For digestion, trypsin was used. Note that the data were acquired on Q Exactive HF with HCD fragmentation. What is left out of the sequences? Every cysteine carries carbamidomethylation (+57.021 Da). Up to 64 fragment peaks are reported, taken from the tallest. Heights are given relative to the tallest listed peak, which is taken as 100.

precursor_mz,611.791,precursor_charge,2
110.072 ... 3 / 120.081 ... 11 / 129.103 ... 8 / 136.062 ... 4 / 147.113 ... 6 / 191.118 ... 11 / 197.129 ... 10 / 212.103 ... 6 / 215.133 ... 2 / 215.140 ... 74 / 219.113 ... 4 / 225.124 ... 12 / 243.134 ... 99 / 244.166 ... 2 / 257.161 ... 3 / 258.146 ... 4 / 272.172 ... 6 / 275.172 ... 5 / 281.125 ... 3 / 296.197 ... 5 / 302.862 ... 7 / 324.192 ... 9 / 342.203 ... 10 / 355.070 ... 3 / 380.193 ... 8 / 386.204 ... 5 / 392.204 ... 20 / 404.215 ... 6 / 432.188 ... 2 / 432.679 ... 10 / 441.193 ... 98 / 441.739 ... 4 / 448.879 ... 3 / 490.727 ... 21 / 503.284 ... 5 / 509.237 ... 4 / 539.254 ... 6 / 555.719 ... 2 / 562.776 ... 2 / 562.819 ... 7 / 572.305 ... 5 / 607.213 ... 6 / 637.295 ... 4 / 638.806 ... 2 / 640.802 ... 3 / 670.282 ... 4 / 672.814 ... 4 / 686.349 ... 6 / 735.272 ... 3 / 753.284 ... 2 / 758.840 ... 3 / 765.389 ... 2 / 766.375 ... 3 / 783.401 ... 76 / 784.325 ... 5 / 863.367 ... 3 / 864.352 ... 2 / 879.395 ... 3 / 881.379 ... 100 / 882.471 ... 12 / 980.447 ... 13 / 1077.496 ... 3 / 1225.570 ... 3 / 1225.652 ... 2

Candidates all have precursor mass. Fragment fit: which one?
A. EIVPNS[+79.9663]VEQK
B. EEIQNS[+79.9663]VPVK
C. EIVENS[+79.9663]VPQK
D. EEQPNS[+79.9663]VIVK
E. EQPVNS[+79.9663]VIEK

A = EIVPNS[+79.9663]VEQK.

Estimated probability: 99%
Identified fragments:
* 129.103 = y1-H2O
* 147.113 = y1
* 197.129 = internal-VP
* 212.103 = internal-PN
* 215.140 = a2
* 225.124 = b2-H2O
* 243.134 = b2
* 257.161 = y2-H2O
* 258.146 = y2-NH3
* 275.172 = y2
* 324.192 = b3-H2O
* 342.203 = b3
* 386.204 = y3-H2O
* 392.204 = y7-H3PO4 2+
* 404.215 = y3
* 432.188 = y7-H2O 2+
* 432.679 = y7-NH3 2+
* 441.193 = y7 2+
* 441.739 = y8-H3PO4 2+
* 490.727 = y8 2+
* 503.284 = y4
* 572.305 = y5-H3PO4
* 607.213 = internal-PNS[+79.9663]VE
* 670.282 = y5
* 686.349 = y6-H3PO4
* 735.272 = internal-PNS[+79.9663]VEQ
* 783.401 = y7-H3PO4
* 784.325 = y6
* 863.367 = y7-H2O
* 864.352 = y7-NH3
* 881.379 = y7
* 882.471 = y8-H3PO4
* 980.447 = y8